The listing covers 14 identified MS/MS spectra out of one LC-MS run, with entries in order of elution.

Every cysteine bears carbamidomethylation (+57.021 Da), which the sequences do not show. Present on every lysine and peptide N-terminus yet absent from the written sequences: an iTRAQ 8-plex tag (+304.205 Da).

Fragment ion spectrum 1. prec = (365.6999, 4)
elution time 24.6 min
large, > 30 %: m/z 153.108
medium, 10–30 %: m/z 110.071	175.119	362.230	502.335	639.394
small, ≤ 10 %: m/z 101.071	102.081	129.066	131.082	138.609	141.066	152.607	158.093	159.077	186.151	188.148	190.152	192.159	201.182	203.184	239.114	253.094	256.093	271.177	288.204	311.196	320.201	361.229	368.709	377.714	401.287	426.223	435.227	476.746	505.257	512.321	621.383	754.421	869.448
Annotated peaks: y1+ +R (175.119) | y2+ +I (288.204) | y3+ +L (401.287) | y4+ +T (502.335) | y5+ +H (639.394) | y5++ (320.201) | y6+ +D (754.421) | y6++ (377.714) | y7+ +D (869.448) | y7++ (435.227) | b1+ +G (362.230) | y1-NH3+ (158.093) | y2-NH3+ (271.177) | y5-H2O+ (621.383) | y5-H2O++ (311.196) | y6-H2O++ (368.709) | y7-H2O++ (426.223) | y8-H2O++ (476.746) | y9-H2O++ (505.257) | int. AG-CO (101.071) | int. AG (129.066) | int. GT-CO (131.082) | int. GT-H2O (141.066) | int. GT (159.077) | int. HT (239.114) | int. DH (253.094) | Imm-H (110.071)
Call: GAGTDDHTLIR (secure)
Modified residues: only the fixed ones

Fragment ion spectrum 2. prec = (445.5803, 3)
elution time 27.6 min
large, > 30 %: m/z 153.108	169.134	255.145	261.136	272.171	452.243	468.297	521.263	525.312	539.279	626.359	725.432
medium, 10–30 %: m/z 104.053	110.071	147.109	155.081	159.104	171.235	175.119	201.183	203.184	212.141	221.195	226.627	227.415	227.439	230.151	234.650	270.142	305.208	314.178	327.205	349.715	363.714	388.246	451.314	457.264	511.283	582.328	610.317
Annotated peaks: y1+ +R (175.119) | y2+ +P (272.171) | y4+ +PV (468.297) | y4++ (234.650) | y5+ +G (525.312) | y6+ +T (626.359) | y7+ +V (725.432) | b1+ +M(+15.99) (452.243) | b2+ +S (539.279) | b3+ +A (610.317) | y2-NH3+ (255.145) | b2-H2O+ (521.263) | a2+ (511.283) | a3+ (582.328) | int. GP (155.081) | Imm-M (104.053)
Call: M(+15.99)SAVTGPVPR (probable)
Modified residues: oxidation on M1

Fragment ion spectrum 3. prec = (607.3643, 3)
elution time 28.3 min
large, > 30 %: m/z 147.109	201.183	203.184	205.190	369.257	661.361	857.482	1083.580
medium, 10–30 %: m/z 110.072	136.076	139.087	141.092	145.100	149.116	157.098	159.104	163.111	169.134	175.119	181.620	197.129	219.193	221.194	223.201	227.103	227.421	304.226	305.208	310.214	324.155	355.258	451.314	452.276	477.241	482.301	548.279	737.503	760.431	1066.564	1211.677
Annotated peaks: y1+ +R (175.119) | y4+ +TSN (477.241) | y5+ +A (548.279) | y6+ +L (661.361) | y7+ +V (760.431) | y8+ +P (857.482) | y10+ +PE (1083.580) | b1+ +K (737.503) | b1++ (369.257) | b3++ +PE (482.301) | y10-NH3+ (1066.564) | int. PV-CO (169.134) | int. PV (197.129) | int. PE (227.103) | int. PVL (310.214) | int. PEP (324.155)
Call: KPEPVLATSNR (secure)
Modified residues: only the fixed ones

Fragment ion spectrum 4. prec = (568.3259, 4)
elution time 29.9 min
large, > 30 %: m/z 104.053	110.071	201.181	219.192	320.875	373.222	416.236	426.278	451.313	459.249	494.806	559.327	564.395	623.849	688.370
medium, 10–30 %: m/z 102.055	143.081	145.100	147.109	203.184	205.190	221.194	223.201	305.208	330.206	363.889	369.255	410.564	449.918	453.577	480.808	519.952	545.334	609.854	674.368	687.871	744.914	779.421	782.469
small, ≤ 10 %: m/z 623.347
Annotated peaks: y1+ +K (451.313) | y2+ +L (564.395) | y4+ +SM (782.469) | b1++ +K (369.255) | b2++ +N (426.278) | b3++ +H (494.806) | b3+++ (330.206) | b4++ +E (559.327) | b4+++ (373.222) | b5++ +E (623.849) | b5+++ (416.236) | b6++ +E (688.370) | b6+++ (459.249) | b7++ +I (744.914) | b8-H2O++ (779.421) | Imm-E (102.055) | Imm-M (104.053) | Imm-H (110.071) | cleaved tag (305.208)
Call: KNHEEEISMLK (secure)
Modified residues: only the fixed ones

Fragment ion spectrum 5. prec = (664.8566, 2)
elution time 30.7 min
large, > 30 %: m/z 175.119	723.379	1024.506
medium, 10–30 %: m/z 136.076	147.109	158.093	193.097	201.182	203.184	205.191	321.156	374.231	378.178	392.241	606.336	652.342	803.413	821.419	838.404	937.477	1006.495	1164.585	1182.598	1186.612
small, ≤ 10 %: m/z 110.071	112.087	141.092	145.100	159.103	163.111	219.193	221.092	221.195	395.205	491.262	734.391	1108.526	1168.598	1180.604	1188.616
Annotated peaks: y1+ +R (175.119) | y3+ +GY (395.205) | y6+ +GSL (652.342) | y7+ +A (723.379) | y8+ +D (838.404) | y9+ +V (937.477) | b1+ +S (392.241) | b3+ +VD (606.336) | b5+ +AG (734.391) | b6+ +S (821.419) | y1-NH3+ (158.093) | y2-NH3+ (321.156) | y3-NH3+ (378.178) | y4-NH3+ (491.262) | b6-H2O+ (803.413) | int. GY-CO (193.097) | int. GY (221.092) | Imm-R-NH3 (112.087) | Imm-Y (136.076)
Call: SVDAGSLGYR (secure)
Modified residues: only the fixed ones

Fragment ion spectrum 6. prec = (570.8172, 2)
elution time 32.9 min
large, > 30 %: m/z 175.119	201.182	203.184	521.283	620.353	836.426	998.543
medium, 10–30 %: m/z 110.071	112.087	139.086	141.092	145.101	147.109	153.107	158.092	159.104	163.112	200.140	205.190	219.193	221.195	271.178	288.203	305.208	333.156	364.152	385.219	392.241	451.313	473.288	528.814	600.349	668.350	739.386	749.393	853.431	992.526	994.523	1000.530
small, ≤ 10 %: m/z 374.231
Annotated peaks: y1+ +R (175.119) | y2+ +L (288.203) | y4+ +AN (473.288) | y5+ +F (620.353) | y6+ +E (749.393) | b1+ +S (392.241) | b2+ +E (521.283) | b3+ +F (668.350) | b4+ +A (739.386) | b5+ +N (853.431) | y1-NH3+ (158.092) | y2-NH3+ (271.178) | y3-NH3+ (385.219) | int. FAN (333.156) | Imm-R-NH3 (112.087)
Call: SEFANLR (secure)
Modified residues: only the fixed ones

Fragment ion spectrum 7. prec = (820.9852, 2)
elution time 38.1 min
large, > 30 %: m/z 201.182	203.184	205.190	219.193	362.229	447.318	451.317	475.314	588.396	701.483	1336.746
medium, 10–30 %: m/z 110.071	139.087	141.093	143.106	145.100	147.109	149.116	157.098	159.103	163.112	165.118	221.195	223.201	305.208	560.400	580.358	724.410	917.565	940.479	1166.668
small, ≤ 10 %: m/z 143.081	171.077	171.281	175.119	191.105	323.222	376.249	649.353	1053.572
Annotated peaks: y1+ +K (451.317) | y2+ +E (580.358) | y4+ +GS (724.410) | y6+ +TD (940.479) | y7+ +L (1053.572) | y8+ +L (1166.668) | b1+ +G (362.229) | b2+ +I (475.314) | b3+ +L (588.396) | b4+ +L (701.483) | b6+ +TD (917.565) | a2+ (447.318) | a3+ (560.400)
Call: GILLTDGSEK (secure)
Modified residues: only the fixed ones

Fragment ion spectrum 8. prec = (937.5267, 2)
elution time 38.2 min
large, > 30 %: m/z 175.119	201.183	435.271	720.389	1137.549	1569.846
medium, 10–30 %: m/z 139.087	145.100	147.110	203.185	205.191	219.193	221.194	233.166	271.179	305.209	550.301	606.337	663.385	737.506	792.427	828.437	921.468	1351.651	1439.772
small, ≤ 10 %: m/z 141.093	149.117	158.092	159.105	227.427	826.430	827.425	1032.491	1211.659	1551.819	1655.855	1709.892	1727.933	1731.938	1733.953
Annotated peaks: y1+ +R (175.119) | y3+ +FL (435.271) | y4+ +D (550.301) | y5+ +I (663.385) | y6+ +E (792.427) | y7+ +E (921.468) | y9+ +SE (1137.549) | b1+ +K (737.506) | b5+ (1211.659) | b5++ (606.337) | b7+ +ID (1439.772) | b7++ (720.389) | y1-NH3+ (158.092) | y2-NH3+ (271.179) | y8-H2O+ (1032.491) | b8-NH3+ (1569.846)
Call: KSEEEIDFLR (secure)
Modified residues: only the fixed ones

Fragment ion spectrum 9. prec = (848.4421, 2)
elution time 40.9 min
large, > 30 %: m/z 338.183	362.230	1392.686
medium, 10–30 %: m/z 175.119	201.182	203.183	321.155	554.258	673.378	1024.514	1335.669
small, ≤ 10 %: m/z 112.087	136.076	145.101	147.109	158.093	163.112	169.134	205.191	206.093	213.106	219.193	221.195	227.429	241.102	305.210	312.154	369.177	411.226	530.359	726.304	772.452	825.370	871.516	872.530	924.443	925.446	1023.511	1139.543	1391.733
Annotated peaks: y1+ +R (175.119) | y2+ +Y (338.183) | y4+ +TD (554.258) | y6+ +GD (726.304) | y7+ +V (825.370) | y8+ +V (924.443) | y9+ +V (1023.511) | b1+ +G (362.230) | b4+ +PVD (673.378) | b5+ +V (772.452) | b6+ +V (871.516) | y1-NH3+ (158.093) | y2-NH3+ (321.155) | a3+ (530.359) | int. PVD (312.154) | int. PVDV (411.226) | Imm-R-NH3 (112.087) | Imm-Y (136.076) | cleaved tag (305.210)
Call: GPVDVVVGDTDYR (secure)
Modified residues: only the fixed ones

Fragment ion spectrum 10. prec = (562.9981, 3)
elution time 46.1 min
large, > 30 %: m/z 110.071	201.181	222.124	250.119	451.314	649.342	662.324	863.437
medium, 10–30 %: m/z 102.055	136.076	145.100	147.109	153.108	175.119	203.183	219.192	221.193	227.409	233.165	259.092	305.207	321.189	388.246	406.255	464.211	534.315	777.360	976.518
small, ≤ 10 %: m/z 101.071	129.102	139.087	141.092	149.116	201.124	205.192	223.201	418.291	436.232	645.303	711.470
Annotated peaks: y1+ +K (451.314) | y3+ +FI (711.470) | b1+ +T (406.255) | b2+ +Q (534.315) | b3+ +D (649.342) | b5+ +VD (863.437) | b6+ +L (976.518) | Imm-Q (101.071)
Call: TQDVDLFIK (secure)
Modified residues: only the fixed ones

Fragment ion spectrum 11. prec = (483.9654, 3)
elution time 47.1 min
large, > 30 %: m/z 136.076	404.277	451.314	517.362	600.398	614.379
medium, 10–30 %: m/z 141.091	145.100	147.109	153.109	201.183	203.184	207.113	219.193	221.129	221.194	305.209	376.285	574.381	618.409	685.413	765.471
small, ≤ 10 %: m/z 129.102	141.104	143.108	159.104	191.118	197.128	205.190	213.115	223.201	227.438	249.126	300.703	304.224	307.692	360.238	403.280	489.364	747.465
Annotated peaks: y1+ +K (451.314) | y2+ +Y (614.379) | y2++ (307.692) | y3+ +A (685.413) | b1+ +V (404.277) | b2+ +L (517.362) | b3+ +T (618.409) | b4+ +F (765.471) | b3-H2O+ (600.398) | b4-H2O+ (747.465) | a1+ (376.285) | a2+ (489.364) | Imm-Y (136.076) | cleaved tag (305.209)
Call: VLTFAYK (secure)
Modified residues: only the fixed ones

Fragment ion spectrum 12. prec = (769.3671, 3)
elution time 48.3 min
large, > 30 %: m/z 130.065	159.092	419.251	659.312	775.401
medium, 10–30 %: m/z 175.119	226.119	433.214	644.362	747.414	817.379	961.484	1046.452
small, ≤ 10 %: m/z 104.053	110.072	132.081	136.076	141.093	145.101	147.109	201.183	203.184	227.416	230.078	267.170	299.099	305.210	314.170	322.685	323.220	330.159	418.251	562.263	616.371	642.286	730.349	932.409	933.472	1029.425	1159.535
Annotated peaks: y1+ +R (175.119) | y4+ +GSN (433.214) | y5+ +E (562.263) | y6+ +P (659.312) | y6++ (330.159) | y7+ +A (730.349) | y8+ +S (817.379) | y9+ +D (932.409) | y10+ +N (1046.452) | y11+ +L (1159.535) | b1+ +N (419.251) | b3+ +PQ (644.362) | b4+ +M (775.401) | b5+ +W (961.484) | y6-NH3+ (642.286) | y10-NH3+ (1029.425) | a3+ (616.371) | a4+ (747.414) | int. PQ (226.119) | int. ND (230.078) | Imm-M (104.053) | Imm-W (159.092) | cleaved tag (305.210)
Call: NPQMWWLNDSAPEGSNR (secure)
Modified residues: only the fixed ones

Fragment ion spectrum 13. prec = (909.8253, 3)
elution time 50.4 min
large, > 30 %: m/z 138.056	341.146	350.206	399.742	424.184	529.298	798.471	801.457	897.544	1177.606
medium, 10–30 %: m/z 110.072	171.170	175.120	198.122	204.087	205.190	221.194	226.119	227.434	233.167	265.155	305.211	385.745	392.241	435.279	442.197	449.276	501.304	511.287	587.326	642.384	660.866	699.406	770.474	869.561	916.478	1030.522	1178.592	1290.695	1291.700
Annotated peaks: y1+ +R (175.120) | y5+ (587.326) | y7+ +TI (801.457) | y8+ +D (916.478) | y9+ +N (1030.522) | y10+ +F (1177.606) | y11+ +L (1290.695) | b1+ +S (392.241) | b2+ +H (529.298) | b2++ (265.155) | b3+ +I (642.384) | b4+ +G (699.406) | b4++ (350.206) | b5+ +V (798.471) | b5++ (399.742) | b6+ +V (897.544) | b6++ (449.276) | b2-H2O+ (511.287) | b10-H2O++ (660.866) | a2+ (501.304) | int. PQ-CO (198.122) | int. PQ (226.119) | int. PQD (341.146) | Imm-H (110.072) | cleaved tag (305.211) | y11+ isotope (1291.700)
Call: SHIGVVPQDTVLFNDTIANNIR (secure)
Modified residues: only the fixed ones

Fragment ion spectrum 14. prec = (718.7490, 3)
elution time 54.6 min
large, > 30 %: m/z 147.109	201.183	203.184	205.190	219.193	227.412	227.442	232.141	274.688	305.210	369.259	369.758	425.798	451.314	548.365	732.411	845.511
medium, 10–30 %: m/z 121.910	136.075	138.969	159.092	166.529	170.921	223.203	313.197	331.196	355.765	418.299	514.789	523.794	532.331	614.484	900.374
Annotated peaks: y1+ +K (451.314) | y2+ +P (548.365) | y2++ (274.688) | b2+ +VQ (532.331) | b4+ +EA (732.411) | b5+ +I (845.511) | cleaved tag (305.210)
Call: VQEAINSLGGSVFPK (probable)
Modified residues: only the fixed ones

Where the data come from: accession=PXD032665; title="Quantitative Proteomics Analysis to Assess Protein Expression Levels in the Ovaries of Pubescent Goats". The sample comes from Capra hircus. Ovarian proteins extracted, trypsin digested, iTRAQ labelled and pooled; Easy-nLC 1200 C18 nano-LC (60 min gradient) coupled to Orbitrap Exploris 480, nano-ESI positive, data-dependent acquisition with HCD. Sample conditions: strain: Anhui white goat; material: ovary; itraq mix: prepubertal and pubertal ovaries. Protease for the digest: trypsin.